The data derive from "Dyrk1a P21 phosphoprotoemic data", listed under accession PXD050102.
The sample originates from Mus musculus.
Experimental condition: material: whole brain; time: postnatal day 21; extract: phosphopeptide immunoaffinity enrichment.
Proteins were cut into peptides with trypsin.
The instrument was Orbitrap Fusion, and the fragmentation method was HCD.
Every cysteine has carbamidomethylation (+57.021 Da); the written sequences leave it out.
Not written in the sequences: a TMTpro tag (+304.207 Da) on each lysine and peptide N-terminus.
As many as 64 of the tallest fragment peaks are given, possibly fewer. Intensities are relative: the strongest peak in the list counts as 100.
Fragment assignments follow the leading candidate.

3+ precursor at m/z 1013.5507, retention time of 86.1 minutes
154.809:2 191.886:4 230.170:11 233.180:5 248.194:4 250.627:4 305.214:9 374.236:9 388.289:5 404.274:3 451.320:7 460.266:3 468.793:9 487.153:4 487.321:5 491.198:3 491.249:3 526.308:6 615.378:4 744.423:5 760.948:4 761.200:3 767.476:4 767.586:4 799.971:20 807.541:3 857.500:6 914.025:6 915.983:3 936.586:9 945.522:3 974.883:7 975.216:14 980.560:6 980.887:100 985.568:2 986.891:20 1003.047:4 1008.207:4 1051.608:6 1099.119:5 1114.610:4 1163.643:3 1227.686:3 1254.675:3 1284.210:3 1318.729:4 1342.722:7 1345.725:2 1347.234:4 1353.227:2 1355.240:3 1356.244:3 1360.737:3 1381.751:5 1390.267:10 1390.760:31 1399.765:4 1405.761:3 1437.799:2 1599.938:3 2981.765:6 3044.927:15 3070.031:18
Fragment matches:
y1 451.320
y4 807.541
y4(2+) 404.274
y5 936.586
y5(2+) 468.793
y6 1051.608
y6(2+) 526.308
y8(2+) 799.971
y10(2+) 914.025
y13(2+) 1099.119
y14(2+) 1163.643
y15(2+) 1227.686
y16(2+) 1284.210
b2-98 487.321
b3-98 615.378
b4-98 744.423
b6-98 985.568
b7-98 1114.610
b9-98 1342.722
b11-98(2+) 945.522
b12-98(2+) 1003.047
precursor-98(3+) 980.887
cleaved tag 305.214
Sequence: S[+79.9663]IQEIQELDKDDESLRK
Confidence: firm
Alternatives: none in contention
Modifications: phosphorylation on S1 | Elemental formula: C109[13C]21H220N27[15N]6O46P | Mass error: +4.9 ppm | Bonds covered: 10 of 16 | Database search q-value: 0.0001 | Organism: Mus musculus | Neutral mass: 3037.630 Da | Stretches of unproven order: I5-E7, L8-D9, K10-D11, S14-R16